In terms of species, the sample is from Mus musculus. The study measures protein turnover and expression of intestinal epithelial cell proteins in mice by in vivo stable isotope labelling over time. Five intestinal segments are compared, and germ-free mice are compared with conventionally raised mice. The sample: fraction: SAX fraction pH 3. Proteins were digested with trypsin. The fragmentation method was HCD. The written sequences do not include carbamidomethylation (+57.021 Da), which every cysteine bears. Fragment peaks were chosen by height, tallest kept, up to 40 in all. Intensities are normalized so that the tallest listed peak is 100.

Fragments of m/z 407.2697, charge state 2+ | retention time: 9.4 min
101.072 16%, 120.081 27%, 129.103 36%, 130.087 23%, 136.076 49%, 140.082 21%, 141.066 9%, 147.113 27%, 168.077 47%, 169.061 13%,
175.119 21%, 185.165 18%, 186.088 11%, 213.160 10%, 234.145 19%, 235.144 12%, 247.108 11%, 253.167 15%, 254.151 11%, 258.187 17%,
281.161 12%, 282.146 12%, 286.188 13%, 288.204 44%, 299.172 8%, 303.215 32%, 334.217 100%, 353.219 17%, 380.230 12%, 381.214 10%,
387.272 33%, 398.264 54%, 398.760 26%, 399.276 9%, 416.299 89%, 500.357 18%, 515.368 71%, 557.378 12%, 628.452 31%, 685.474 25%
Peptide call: QGLVIRK
Probability: 0.99
Bond coverage: 6 of 6
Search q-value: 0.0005
Protein's organism: Mus musculus
Stretches of unproven order: none
Assignments:
334.217 b6^2
416.299 y3
515.368 y4
398.264 p-H2O^2
168.077 b2-H2O
129.103 y1-H2O
303.215 y2
628.452 y5
147.113 y1
398.760 p-NH3^2
685.474 y6
130.087 y1-NH3
185.165 int LV-CO
258.187 y4^2
101.072 a1
169.061 b2-NH3
286.188 y2-NH3
380.230 b4-H2O
281.161 b3-H2O
282.146 b3-NH3
186.088 b2
213.160 int LV
381.214 b4-NH3
399.276 y3-NH3
299.172 b3